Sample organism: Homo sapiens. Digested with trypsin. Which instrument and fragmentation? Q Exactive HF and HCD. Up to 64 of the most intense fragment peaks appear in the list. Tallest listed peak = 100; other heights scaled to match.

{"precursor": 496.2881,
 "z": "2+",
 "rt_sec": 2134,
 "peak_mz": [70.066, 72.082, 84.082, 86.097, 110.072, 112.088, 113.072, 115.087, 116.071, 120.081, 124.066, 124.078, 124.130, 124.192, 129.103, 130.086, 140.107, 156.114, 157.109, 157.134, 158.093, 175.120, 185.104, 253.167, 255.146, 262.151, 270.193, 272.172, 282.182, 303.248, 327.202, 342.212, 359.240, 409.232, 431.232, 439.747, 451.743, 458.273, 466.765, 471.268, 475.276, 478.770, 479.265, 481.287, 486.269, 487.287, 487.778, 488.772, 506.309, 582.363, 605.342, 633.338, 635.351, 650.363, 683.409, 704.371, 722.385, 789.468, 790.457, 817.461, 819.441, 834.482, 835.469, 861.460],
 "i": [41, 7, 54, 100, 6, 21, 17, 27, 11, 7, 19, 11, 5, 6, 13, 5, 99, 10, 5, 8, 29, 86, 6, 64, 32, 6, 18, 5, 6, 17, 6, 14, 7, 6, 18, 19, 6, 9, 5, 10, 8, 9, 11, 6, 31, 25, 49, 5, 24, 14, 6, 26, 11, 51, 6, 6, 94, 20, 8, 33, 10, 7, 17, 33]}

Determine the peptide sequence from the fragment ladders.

The precursor m/z of 496.2881 at charge 2+ translates to a neutral mass of 990.562 Da.

The y-ion series, read from the C-terminus, with a start of 19.018 (water plus a proton):
y1 175.120: +156.102 = R
y ion 359.240: +184.120 = a gap that could be A + L/I
y ion 506.309: +147.069 = F
y ion 635.351: +129.042 = E
y ion 722.385: +87.034 = S
Last y ion to MH+: 269.18 = a gap that could be L/I + R

In the b series, reading runs from the N-terminus and begins at a proton (1.007):
b2 270.193: +269.186 = a gap that could be L/I + R
b4 486.269: +216.076 = a gap that could be C + L/I, or D + T, or E + S
b5 633.338: +147.069 = F
b ion 817.461: +184.123 = a gap that could be A + L/I
How far from the last b ion to MH+ minus water? 156.10 = R

So far the sequence reads <269.186>SEF<184.123>R, with masses in place of the unread parts.

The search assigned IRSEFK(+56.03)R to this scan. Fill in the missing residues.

The gap of 269.186 is IR, calculated 269.185.
The gap of 184.123 is K(+56.03), calculated 184.121.
The peptide's calculated mass is 990.561 Da.

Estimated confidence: 90%
Interpreted peaks:
- y1, 175.120
- y2, 359.240
- y3, 506.309
- y4, 635.351
- y5, 722.385
- y6^2, 439.747
- b2, 270.193
- b4, 486.269
- b5, 633.338
- b6, 817.461
- b6^2, 409.232
- y1-18, 157.109
- y1-17, 158.093
- y2-17, 342.212
- y5-18, 704.371
- y6-17, 861.460
- y6-17^2, 431.232
- b2-17, 253.167
- a4, 458.273
- a5, 605.342
- a6, 789.468
- p-18^2, 487.287
- p-17^2, 487.778
- imm L/I, 86.097
- imm R-17, 112.088
- imm F, 120.081